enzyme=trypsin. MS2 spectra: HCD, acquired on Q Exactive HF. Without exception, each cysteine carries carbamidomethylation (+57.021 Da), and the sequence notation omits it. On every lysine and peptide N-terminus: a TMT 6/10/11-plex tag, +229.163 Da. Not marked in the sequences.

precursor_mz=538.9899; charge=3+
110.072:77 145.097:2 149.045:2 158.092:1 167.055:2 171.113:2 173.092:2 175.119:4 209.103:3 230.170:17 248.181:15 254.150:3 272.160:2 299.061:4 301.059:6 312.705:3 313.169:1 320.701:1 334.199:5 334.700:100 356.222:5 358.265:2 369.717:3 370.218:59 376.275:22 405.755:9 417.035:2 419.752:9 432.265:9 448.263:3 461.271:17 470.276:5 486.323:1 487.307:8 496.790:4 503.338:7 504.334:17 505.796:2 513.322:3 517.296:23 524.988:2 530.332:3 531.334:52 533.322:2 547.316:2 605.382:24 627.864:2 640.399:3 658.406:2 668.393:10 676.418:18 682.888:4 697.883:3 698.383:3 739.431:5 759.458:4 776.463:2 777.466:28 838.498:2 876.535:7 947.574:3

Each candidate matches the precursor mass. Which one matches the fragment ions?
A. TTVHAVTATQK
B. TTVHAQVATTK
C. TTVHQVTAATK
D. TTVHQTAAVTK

Selected: A, TTVHAVTATQK.

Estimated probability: 99%
Peak assignments:
y1 +K: 376.275
y2 +Q: 504.334
y3 +T: 605.382
y4 +A: 676.418
y5 +T: 777.466
y6 +V: 876.535
y7 +A: 947.574
b2 +TT: 432.265
b3 +V: 531.334
b4 +H: 668.393
b4 2+: 334.700
b5 +A: 739.431
b5 2+: 370.218
b6 +V: 838.498
b6 2+: 419.752
b7 2+ +T: 470.276
b8 2+ +A: 505.796
y1-H2O: 358.265
y2-H2O: 486.323
y2-NH3: 487.307
y4-H2O: 658.406
y5-H2O: 759.458
b3-H2O: 513.322
b7-H2O 2+: 461.271
b8-H2O 2+: 496.790
b9-H2O 2+: 547.316
a3: 503.338
a4: 640.399
internal TA-CO: 145.097
internal AV: 171.113
internal TA: 173.092
internal HA: 209.103
internal AVT-H2O: 254.150
internal AVT: 272.160
immonium H: 110.072
cleaved tag: 230.170